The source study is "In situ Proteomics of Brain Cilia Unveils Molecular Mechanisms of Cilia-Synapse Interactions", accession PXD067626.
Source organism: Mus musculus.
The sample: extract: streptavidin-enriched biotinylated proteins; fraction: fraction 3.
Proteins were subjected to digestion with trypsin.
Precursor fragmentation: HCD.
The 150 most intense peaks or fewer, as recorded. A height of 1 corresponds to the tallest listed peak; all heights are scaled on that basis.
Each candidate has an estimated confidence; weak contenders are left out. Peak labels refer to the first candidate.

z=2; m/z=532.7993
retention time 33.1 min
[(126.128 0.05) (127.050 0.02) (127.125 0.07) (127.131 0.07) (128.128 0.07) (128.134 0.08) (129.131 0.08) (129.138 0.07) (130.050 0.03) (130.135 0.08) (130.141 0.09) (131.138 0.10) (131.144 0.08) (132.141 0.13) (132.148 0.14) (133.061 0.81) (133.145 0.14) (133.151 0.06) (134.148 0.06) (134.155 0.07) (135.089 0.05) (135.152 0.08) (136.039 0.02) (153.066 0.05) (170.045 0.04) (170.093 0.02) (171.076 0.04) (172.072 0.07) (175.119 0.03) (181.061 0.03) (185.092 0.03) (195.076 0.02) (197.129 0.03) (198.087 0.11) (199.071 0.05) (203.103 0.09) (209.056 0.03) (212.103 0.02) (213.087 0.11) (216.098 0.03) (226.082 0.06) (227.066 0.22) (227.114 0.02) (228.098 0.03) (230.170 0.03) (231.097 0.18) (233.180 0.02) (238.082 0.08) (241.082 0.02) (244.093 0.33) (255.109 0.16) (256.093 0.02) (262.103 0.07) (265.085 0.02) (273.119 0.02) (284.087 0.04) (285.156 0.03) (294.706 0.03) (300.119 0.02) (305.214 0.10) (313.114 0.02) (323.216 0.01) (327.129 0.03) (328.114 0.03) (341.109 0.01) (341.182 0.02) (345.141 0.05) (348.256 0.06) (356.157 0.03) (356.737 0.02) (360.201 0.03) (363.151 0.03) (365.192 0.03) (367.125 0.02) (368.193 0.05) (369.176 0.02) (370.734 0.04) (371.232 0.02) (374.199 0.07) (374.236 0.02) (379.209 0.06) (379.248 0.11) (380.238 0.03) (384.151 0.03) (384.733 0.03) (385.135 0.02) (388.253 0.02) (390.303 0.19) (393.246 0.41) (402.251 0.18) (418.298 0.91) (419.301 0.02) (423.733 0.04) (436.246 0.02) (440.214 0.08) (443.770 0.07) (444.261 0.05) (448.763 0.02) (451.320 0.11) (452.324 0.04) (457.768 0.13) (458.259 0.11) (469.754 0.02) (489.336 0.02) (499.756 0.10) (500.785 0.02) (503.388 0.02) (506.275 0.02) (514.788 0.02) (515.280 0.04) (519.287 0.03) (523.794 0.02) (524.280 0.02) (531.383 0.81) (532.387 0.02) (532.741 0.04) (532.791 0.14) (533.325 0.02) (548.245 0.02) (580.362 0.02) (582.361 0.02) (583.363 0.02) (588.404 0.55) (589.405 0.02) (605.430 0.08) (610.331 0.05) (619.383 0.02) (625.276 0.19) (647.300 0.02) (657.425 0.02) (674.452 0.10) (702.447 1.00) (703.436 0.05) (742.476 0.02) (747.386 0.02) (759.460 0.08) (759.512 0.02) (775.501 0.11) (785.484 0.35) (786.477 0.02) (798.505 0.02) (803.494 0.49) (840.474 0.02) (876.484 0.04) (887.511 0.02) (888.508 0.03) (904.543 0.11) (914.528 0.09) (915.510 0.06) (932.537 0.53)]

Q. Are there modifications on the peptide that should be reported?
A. Yes, the following: a TMTpro tag on the N-terminus.

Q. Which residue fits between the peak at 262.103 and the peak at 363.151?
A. Peak-to-peak difference 101.048; matches threonine (T), residue mass 101.048.

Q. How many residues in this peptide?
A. The peptide has 7 residues.

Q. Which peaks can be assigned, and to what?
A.
reporter ion: 126.128
reporter ion: 127.125
reporter ion: 127.131
reporter ion: 128.128
reporter ion: 128.134
reporter ion: 129.131
reporter ion: 129.138
reporter ion: 130.135
reporter ion: 130.141
reporter ion: 131.138
reporter ion: 131.144
reporter ion: 132.141
reporter ion: 132.148
reporter ion: 133.145
reporter ion: 133.151
reporter ion: 134.148
reporter ion: 134.155
reporter ion: 135.152
int. GN: 172.072
int. NT-H2O: 198.087
int. TE-CO: 203.103
int. TE-H2O: 213.087
int. NT: 216.098
int. TE: 231.097
y2-H2O: 244.093
int. GNT-H2O: 255.109
y2: 262.103
int. GNT: 273.119
int. IGN: 285.156
intact tag: 305.214
y3-H2O: 345.141
y3: 363.151
a1: 390.303
b1: 418.298
b1 13C: 419.301
a2: 503.388
p-H2O++: 523.794
b3: 588.404
b3 13C: 589.405
y6: 647.300
a4: 674.452
b4: 702.447
a5: 775.501
b5-H2O: 785.484
b5: 803.494
a6: 904.543
b6-H2O: 914.528
b6-NH3: 915.510
b6: 932.537

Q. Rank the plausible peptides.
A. [TMTpro]-IIGNTEN
ID confidence: highly likely, 90%

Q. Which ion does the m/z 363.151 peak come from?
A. The peak at m/z 363.151 is assigned to y3, which represents the last 3 residues (TEN), charge 1+.